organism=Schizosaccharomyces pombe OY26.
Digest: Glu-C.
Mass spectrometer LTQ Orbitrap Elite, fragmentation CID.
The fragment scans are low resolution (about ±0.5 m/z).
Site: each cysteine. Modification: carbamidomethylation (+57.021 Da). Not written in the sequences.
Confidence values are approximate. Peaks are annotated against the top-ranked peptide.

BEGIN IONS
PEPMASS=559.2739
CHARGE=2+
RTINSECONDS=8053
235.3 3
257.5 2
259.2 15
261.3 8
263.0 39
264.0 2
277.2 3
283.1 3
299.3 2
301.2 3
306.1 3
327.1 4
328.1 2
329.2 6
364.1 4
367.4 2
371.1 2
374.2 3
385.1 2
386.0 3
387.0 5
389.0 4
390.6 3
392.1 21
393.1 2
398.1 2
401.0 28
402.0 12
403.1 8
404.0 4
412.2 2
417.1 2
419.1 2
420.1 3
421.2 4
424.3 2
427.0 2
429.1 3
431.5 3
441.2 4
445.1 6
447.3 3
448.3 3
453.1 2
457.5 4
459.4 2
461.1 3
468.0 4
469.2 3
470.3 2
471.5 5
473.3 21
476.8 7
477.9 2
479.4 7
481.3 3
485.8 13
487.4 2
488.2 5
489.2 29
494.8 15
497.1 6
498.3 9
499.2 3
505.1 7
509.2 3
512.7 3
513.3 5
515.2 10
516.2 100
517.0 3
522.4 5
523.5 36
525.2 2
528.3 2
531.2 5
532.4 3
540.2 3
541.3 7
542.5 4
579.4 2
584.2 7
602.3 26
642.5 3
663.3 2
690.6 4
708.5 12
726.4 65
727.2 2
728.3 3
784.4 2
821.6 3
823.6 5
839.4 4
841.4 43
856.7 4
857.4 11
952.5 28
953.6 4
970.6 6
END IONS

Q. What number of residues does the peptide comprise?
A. It has 10 residues.

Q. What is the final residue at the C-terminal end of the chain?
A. Residue: glutamate (E).

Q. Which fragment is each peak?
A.
b2-H2O+: 259.2
b2+: 277.2
a3+: 364.1
b3-H2O+: 374.2
b3+: 392.1
b3+ isotope: 393.1
y4+: 419.1
b4+: 489.2
y5-H2O+: 498.3
y5-H2O+ isotope: 499.2
y5+: 516.2
b5-H2O+: 584.2
b5+: 602.3
y7+: 726.4
b8-H2O+: 839.4
y8+: 841.4
b8+: 857.4
b9-H2O+: 952.5
b9-H2O+ isotope: 953.6

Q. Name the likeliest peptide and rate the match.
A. (+42.01)-SFDPLPGTLE (0.99)

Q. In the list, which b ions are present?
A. b2, b3, b4, b5 and b8.

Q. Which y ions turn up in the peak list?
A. y4, y5, y7 and y8.

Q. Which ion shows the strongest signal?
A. That peak, m/z 516.2, is y5+: the last 5 residues (PGTLE), charge 1+.